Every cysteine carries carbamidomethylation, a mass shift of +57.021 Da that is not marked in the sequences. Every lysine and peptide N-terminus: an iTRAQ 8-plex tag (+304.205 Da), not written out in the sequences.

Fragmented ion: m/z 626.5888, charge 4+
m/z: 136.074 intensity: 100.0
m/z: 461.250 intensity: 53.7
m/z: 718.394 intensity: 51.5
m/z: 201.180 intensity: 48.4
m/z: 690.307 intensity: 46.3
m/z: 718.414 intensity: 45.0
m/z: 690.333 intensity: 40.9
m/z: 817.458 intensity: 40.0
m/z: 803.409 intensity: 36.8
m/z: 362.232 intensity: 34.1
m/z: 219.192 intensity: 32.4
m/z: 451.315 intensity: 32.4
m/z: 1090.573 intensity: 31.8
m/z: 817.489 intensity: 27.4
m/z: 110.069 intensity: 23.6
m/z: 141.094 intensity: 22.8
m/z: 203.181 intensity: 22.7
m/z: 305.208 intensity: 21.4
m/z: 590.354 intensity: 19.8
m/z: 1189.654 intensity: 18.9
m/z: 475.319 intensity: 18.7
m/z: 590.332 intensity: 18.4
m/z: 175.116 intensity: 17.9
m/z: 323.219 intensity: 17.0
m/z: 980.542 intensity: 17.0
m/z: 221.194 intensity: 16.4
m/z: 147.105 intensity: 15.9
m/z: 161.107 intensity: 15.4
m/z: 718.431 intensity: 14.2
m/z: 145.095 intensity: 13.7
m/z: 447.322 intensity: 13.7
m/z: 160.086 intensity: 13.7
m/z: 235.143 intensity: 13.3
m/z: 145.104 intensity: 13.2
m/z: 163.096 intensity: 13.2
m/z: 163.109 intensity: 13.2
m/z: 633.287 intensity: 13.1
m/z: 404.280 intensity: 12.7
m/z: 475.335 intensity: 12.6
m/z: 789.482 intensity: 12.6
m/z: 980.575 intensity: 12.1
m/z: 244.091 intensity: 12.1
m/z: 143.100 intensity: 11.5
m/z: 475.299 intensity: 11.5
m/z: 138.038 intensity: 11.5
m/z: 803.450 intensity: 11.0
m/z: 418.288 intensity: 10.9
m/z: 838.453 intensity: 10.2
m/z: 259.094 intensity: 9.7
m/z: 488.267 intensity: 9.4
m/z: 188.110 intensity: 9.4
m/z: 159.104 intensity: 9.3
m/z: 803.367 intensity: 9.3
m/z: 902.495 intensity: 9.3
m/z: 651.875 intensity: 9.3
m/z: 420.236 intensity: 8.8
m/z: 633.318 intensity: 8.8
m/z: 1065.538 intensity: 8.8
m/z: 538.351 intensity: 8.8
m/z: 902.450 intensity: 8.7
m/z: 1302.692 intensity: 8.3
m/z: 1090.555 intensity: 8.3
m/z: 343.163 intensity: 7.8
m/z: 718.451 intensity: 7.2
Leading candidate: RN(+0.98)GQTLN(+0.98)VLVTYDANSK
Confidence: 30%
Lower-ranked matches: RN(+0.98)GQ(+0.98)TLNVLVTYDANSK, probability 5%
The site of the modification is ambiguous.
Neutral mass: 2502.326 Da
Fragment assignments (best match):
mz,ion
136.074,imm. Y
451.315,y1
538.351,y2
651.875,b9²⁺
838.453,y5
1090.573,b7
1189.654,b8

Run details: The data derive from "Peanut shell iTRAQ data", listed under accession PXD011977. Biological source: Arachis hypogaea. Digest: trypsin. Instrument used: TripleTOF 5600.